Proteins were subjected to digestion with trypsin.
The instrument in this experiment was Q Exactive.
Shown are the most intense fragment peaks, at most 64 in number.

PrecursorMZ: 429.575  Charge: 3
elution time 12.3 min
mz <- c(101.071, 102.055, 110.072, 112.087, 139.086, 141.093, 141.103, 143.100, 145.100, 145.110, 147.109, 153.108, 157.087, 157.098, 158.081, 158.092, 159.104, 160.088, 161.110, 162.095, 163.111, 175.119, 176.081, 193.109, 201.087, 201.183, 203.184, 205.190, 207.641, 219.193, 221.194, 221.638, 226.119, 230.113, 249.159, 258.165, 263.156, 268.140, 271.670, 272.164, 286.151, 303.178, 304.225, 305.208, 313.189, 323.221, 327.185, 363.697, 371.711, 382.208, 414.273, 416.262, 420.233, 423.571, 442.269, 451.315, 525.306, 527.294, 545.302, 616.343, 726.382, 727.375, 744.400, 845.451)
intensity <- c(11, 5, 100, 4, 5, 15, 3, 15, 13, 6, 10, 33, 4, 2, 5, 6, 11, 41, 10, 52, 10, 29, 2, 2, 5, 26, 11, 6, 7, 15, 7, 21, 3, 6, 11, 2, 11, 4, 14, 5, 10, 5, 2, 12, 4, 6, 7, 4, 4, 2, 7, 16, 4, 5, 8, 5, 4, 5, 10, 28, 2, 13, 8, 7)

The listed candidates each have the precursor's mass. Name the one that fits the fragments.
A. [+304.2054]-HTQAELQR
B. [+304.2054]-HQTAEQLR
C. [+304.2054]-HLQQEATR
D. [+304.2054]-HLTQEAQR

Option A: [+304.2054]-HTQAELQR.

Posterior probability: 99%
Peak annotations:
101.07,imm Q
102.06,imm E
110.07,imm H
112.09,imm R-NH3
158.09,y1-NH3
175.12,y1
201.09,int AE
221.64,b1^2
230.11,int TQ
263.16,b2-H2O^2
272.16,b2^2
286.15,y2-NH3
303.18,y2
327.19,b3-H2O^2
363.70,y6-H2O^2
371.71,b4^2
414.27,a1
416.26,y3
423.57,p-H2O^3
442.27,b1
525.31,b2-H2O
527.29,y4-H2O
545.30,y4
616.34,y5
726.38,y6-H2O
727.38,y6-NH3
744.40,y6
845.45,y7